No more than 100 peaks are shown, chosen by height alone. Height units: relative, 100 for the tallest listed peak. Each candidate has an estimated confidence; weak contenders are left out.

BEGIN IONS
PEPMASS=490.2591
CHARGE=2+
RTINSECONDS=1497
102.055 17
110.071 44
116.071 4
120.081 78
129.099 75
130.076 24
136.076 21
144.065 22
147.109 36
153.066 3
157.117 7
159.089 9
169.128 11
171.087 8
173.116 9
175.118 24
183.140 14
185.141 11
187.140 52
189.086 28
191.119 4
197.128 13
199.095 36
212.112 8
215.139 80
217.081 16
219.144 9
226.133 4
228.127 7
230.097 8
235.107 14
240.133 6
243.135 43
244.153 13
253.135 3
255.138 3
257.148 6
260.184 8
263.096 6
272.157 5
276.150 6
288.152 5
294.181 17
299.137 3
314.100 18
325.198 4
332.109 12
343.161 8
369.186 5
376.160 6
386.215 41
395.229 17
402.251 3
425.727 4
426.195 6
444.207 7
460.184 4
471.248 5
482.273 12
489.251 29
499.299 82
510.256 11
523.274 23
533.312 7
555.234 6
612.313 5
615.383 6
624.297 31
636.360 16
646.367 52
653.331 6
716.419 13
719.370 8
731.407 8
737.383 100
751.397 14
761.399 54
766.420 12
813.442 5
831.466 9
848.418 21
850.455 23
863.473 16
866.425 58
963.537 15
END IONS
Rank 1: LELNDTFK
P(correct): 99%
Modifications: none
Molecular formula: C44H70N10O15
Backbone bonds with an ion: 6 of 7
Stretches of unproven order: F7-K8
Ion assignments: 737.383 is y6, 215.139 is a2, 120.081 is immonium F, 866.425 is y7, 243.135 is b2, 624.297 is y5, 848.418 is y7-H2O, 102.055 is immonium E, 395.229 is y3, 294.181 is y2, 510.256 is y4, 719.370 is y6-H2O, 343.161 is internal LND, 444.207 is internal LNDT

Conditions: Enzyme used for proteolysis: trypsin.